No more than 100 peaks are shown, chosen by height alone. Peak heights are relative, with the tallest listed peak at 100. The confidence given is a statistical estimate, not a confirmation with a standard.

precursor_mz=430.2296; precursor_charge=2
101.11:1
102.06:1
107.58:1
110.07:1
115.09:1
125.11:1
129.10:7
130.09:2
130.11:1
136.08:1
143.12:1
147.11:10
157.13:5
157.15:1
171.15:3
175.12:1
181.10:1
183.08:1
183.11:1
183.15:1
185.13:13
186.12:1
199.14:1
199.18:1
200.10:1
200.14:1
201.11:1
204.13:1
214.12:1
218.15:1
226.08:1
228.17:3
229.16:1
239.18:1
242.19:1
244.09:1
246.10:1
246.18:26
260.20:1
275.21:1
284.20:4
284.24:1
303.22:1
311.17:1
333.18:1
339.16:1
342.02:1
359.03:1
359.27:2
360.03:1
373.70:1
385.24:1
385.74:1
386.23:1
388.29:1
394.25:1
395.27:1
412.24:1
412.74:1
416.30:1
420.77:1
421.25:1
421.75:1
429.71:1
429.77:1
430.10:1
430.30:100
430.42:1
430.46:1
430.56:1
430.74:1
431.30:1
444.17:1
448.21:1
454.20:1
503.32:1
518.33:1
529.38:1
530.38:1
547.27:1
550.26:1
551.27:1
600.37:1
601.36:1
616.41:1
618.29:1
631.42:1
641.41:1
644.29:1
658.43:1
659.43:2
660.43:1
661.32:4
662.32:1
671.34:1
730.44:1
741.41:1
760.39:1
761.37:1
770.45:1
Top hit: VVNVDDAK
Confidence: firm
Theoretical neutral mass: 858.4447 Da | Mass error: -0.1 ppm | Bond coverage: 7 of 7 | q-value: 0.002 | Source protein: Elongation factor 1-alpha (tuf, Q6LXI1) | Protein positions: 115-122 | Organism: Methanococcus maripaludis | Measured neutral mass: 858.445 Da
Annotation: Imm-K 101.11; y(1)-H2O 129.10; y(1)-NH3 130.09; y(1)-H2O M+1 130.11; y(1) 147.11; a(2) 171.15; b(2) 199.14; y(2)-H2O 200.14; y(2) 218.15; y(3) 333.18; b(4)-H2O 394.25; int NVDD 444.17; y(4) 448.21; y(5) 547.27; y(6)-NH3 644.29; y(6) 661.32; y(6) M+1 662.32; y(7) 760.39

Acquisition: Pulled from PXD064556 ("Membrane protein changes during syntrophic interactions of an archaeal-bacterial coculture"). Organisms in this study: Nitratidesulfovibrio vulgaris str. Hildenborough and Methanococcus maripaludis S2. Sample conditions: treatment: monoculture; material: whole cells; medium: CCMA medium, anaerobic, 37 °C; time: stationary phase. The proteins had been digested by trypsin. Instrument used: Orbitrap Exploris 480. Fragmentation used: HCD.